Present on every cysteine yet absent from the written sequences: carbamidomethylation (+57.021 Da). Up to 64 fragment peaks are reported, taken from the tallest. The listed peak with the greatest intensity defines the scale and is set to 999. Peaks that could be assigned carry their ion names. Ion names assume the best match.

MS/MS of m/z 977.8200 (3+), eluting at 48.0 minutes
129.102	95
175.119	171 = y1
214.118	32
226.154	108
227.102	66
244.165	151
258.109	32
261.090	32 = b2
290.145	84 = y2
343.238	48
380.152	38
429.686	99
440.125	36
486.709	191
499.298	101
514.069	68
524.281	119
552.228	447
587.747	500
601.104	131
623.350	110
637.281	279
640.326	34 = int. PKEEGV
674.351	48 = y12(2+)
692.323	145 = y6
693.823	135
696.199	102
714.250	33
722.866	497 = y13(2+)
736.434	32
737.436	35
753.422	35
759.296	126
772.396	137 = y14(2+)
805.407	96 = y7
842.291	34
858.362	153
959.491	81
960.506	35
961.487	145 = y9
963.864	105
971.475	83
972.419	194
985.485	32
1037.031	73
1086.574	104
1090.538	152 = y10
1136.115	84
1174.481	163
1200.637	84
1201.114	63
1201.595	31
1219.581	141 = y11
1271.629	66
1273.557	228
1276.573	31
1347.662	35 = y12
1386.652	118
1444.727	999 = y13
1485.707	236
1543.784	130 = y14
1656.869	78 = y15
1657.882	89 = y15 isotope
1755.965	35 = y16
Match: MEGSQEVVNMAVIVPKEEGVISVSEDR
Match confidence: 99%
Lower-ranked matches: n/a
Mods: none
Elemental formula: C123H207N33O45S2
Monoisotopic mass: 2930.4365 Da
Intensity explained: 37%
Cleavages seen: 13 of 26
Protein: WD repeat and FYVE domain-containing protein 2 (WDFY2, Q96P53)
Protein positions: 20-46
Precursor neutral mass: 2930.438 Da
Order taken from the database: M1-E2, G3-A11, G19-V20, S22-E25

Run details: organism=Homo sapiens. enzyme=trypsin. MS2 fragmentation method: HCD.